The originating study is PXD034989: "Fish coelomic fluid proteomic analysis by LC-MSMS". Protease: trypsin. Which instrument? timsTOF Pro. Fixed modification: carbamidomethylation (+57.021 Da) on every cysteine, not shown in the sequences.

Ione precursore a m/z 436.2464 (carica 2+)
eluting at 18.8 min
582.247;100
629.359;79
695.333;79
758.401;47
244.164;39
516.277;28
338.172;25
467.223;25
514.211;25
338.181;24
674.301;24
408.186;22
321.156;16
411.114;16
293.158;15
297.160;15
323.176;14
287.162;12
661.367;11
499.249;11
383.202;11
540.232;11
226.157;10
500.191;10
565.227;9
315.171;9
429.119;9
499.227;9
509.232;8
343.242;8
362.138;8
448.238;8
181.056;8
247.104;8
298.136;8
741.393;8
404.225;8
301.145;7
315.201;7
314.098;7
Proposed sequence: LELNSAPK
Chance of being right: 99%
Runners-up: -
Modifications: none
Molecular formula: C38H66N10O13
Error: -3.2 ppm
Explained intensity: 26%
Neutral mass: 870.478 Da
Ion assignments: y2 = 244.164, y3 = 315.201, y5 = 516.277, y6 = 629.359, y7 = 758.401, y5-NH3 = 499.249